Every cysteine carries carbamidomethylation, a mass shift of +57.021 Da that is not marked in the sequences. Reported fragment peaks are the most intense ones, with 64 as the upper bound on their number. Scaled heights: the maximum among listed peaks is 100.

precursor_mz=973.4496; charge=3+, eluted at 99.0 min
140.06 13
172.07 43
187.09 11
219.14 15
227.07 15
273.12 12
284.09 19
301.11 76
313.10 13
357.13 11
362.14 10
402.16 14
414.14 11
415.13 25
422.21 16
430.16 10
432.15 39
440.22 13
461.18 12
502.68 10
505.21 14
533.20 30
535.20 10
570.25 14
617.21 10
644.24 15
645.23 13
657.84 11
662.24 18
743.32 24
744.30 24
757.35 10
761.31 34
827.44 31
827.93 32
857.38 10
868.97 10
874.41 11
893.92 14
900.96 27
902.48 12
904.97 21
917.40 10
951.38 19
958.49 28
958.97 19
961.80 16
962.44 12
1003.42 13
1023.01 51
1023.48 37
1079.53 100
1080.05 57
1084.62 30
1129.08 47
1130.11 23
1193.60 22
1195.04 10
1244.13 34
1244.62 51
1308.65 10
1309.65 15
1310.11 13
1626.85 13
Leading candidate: GNEMTEVIEDFPELDDPKTGNPLMAR 90%
Mods: none
Monoisotopic mass: 2917.3474 Da
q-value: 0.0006
Precursor neutral mass: 2917.327 Da
Order not shown by the fragments: G1-N2, M4-T5, E9-D10, F11-L14, D15-R26
Assignments: b2+ 172.07, a3+ 273.12, b3-NH3+ 284.09, b3+ 301.11, internal-EMT 362.14, b4-H2O+ 414.14, b4-NH3+ 415.13, a5+ 505.21, b5+ 533.20, b6-H2O+ 644.24, b6-NH3+ 645.23, y12++ 657.84, b6+ 662.24, b7-NH3+ 744.30, b7+ 761.31, b8-NH3+ 857.38, b8+ 874.41, y16++ 900.96, y19++ 1079.53, y20++ 1129.08, y21++ 1193.60, y23++ 1309.65

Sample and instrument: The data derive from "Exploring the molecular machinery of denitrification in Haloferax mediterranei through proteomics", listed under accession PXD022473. Species of origin: Haloferax mediterranei ATCC 33500. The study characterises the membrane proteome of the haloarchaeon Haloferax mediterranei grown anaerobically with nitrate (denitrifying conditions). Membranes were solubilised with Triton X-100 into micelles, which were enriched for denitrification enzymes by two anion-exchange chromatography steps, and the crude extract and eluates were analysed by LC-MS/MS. Conditions of this sample: strain: R-4 (ATCC 33500); material: membrane fraction (detergent micelles); genotype: wild type; treatment: anaerobic with 50 mM nitrate (denitrifying); time: 6 days anaerobic incubation; medium: 20% salt water with 0.5% yeast extract; extract: Triton X-100 solubilised membrane proteins; method: reversed-phase peptide LC, positive ESI QTOF, Auto MS/MS. Digested with trypsin. MS/MS fragmentation: CID.